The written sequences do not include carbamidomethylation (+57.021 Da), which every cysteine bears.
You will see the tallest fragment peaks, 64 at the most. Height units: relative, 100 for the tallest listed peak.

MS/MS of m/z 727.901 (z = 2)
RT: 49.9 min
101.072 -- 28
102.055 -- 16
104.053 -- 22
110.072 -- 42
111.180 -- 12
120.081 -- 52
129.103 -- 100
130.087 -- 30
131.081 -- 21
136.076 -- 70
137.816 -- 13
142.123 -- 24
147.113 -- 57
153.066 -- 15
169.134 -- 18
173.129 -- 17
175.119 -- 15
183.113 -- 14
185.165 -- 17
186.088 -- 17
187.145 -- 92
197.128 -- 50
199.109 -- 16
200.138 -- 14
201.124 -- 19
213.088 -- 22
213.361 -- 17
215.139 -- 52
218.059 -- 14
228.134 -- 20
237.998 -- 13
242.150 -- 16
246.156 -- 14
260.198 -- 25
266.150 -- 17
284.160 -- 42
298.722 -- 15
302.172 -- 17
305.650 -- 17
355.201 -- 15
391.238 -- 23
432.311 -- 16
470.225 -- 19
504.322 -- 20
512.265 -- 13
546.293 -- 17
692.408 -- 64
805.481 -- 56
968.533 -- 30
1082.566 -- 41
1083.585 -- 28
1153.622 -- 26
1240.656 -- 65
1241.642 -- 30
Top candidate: LTSANYLSTLMLK
Probability: 0.99
Molecular formula: C65H111N15O20S
Source protein: Arylsulfatase (ANACAC_01035, B0MBL4)
Peak annotations: y1-H2O at 129.103, a2 at 187.145, immonium Y at 136.076, y11 at 1240.656, y6 at 692.408, y1 at 147.113, y7 at 805.481, b2 at 215.139, b2-H2O at 197.128, b3-H2O at 284.160, y1-NH3 at 130.087, y10 at 1153.622, y2 at 260.198, y3 at 391.238, immonium M at 104.053, y4 at 504.322, b5-NH3 at 470.225, int LS at 201.124, int LS-CO at 173.129, b3 at 302.172, int AN at 186.088, b4-H2O at 355.201, int LS-H2O at 183.113

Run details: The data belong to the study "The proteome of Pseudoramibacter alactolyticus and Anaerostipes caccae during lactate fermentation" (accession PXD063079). The study covers Anaerostipes caccae and Pseudoramibacter alactolyticus. Sample details: material: cells; time: mid-exponential phase. The protein sample was treated with trypsin for digestion. MS/MS on Q Exactive, fragmentation by HCD.